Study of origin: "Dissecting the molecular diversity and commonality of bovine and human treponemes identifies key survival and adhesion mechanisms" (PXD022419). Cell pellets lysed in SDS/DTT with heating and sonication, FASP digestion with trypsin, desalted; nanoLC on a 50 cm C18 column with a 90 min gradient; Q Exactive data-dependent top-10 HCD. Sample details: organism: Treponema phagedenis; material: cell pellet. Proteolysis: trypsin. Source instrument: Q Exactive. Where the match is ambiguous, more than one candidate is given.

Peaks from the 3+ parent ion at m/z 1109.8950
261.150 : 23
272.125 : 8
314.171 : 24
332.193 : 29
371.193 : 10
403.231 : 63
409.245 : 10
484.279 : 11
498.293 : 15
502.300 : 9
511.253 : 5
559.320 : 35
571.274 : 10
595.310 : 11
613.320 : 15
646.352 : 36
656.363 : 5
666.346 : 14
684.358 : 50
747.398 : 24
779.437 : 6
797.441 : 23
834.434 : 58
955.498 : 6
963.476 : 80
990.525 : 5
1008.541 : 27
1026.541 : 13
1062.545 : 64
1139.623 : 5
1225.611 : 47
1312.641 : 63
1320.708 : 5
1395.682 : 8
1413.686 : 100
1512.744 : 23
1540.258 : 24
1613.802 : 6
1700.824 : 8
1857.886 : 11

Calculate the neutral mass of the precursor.
Neutral mass: 3326.663 Da; formula: (m/z − 1.00728) × 3.

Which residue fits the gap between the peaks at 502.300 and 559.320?
The match is glycine (G): gap 57.020, residue mass 57.021.

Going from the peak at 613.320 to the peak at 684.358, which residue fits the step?
A gap of 71.038 fits alanine (A), residue mass 71.037.

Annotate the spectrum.
314.171: b3, 332.193: y4, 371.193: int(LADA), 403.231: y5, 409.245: b4-H2O, 498.293: b5, 502.300: y6, 559.320: y7, 595.310: b6-H2O, 613.320: b6, 646.352: y8, 656.363: a7, 666.346: b7-H2O, 684.358: b7, 747.398: y9, 779.437: b8-H2O, 797.441: b8, 834.434: y10, 963.476: y11, 1008.541: b11-H2O, 1026.541: b11, 1062.545: y12, 1139.623: b12, 1225.611: y13, 1312.641: y14, 1320.708: b15-H2O, 1395.682: y15-H2O, 1413.686: y15, 1512.744: y16, 1613.802: y17, 1700.824: y18

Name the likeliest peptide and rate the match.
EALLADAIGTAIGAAMGTSTVTSYVESTSGVAAGGK
Match probability: 99%